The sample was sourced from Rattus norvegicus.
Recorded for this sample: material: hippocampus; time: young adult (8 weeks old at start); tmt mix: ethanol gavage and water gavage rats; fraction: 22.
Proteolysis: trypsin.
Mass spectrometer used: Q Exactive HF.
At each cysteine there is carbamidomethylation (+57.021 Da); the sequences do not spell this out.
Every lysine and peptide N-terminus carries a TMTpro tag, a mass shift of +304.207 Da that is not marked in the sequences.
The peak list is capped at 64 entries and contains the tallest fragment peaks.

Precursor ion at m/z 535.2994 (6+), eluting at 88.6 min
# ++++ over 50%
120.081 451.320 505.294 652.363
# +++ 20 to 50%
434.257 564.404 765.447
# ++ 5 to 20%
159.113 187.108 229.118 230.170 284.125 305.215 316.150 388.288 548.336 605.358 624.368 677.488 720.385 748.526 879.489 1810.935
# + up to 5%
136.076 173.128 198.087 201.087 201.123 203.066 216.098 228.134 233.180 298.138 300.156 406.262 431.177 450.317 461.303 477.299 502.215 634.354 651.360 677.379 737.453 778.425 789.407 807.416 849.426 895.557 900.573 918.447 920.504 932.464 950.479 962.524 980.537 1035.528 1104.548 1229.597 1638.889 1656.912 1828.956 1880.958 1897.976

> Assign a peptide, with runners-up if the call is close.
EAFLNTEDKGDSLDSVEALIK
Match confidence: 99%
Other possibilities: none

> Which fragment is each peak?
| m/z | ion |
|---|---|
| 120.08 | imm(F) |
| 159.11 | int SV-28 |
| 173.13 | int SL-28 |
| 187.11 | int SV |
| 198.09 | int NT-18 |
| 201.09 | int EA |
| 201.12 | int SL |
| 203.07 | int DS |
| 216.10 | int NT |
| 228.13 | int LN |
| 229.12 | int LD |
| 298.14 | int DSL-18 |
| 300.16 | int VEA |
| 305.22 | intact tag |
| 316.15 | int DSL |
| 406.26 | a1 |
| 431.18 | int DSLD |
| 434.26 | b1 |
| 451.32 | y1 |
| 477.30 | a2 |
| 505.29 | b2 |
| 548.34 | int DK |
| 564.40 | y2 |
| 605.36 | int DKG |
| 624.37 | a3 |
| 634.35 | b3-18 |
| 652.36 | b3 |
| 677.38 | int EDK |
| 677.49 | y3 |
| 720.39 | int DKGD |
| 737.45 | a4 |
| 748.53 | y4 |
| 765.45 | b4 |
| 778.43 | int TEDK |
| 879.49 | b5 |
| 962.52 | b6-18 |
| 980.54 | b6 |
| 1638.89 | b9-18 |
| 1656.91 | b9 |
| 1810.94 | b11-18 |
| 1828.96 | b11 |
| 1897.98 | b12-18 |

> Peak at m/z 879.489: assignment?
The peak at m/z 879.489 belongs to b5, i.e. the first 5 residues (EAFLN), charge 1+.

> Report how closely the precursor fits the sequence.
The computed m/z is 535.2996; the error is therefore -0.4 ppm.